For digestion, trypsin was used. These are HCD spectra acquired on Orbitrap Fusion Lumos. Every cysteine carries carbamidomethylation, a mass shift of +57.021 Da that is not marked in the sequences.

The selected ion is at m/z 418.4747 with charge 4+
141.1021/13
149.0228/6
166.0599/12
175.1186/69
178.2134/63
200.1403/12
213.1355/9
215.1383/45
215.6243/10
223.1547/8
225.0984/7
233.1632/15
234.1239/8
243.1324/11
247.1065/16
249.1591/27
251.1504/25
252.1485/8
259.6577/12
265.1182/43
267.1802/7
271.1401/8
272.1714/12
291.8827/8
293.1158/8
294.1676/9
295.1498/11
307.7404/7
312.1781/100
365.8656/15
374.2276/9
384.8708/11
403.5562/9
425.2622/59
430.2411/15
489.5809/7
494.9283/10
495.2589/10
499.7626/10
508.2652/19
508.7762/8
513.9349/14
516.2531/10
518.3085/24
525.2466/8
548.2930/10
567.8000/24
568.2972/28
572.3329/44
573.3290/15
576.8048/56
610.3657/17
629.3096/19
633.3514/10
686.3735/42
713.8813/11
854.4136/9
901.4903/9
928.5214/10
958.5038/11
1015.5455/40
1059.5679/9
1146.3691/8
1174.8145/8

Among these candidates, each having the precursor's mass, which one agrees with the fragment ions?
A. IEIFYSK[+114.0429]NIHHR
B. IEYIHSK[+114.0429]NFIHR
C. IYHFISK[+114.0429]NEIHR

The peptide is IEYIHSK[+114.0429]NFIHR (B). The number of matched b and y ions is 3 for A, 13 for B and 4 for C.

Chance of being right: 0.99
Interpreted peaks:
mz,ion
175.1186,y1
213.1355,y3^2
215.1383,a2
223.1547,IH-CO internal
225.0984,HS internal
243.1324,b2
251.1504,IH internal
265.1182,EY-CO internal
293.1158,EY internal
294.1676,y2-H2O
295.1498,y2-NH3
312.1781,y2
384.8708,y8^3
425.2622,y3
499.7626,y7-NH3^2
508.2652,y7^2
567.8000,y8-H2O^2
568.2972,y8-NH3^2
572.3329,y4
576.8048,y8^2
633.3514,y9^2
686.3735,y5
928.5214,y6
1015.5455,y7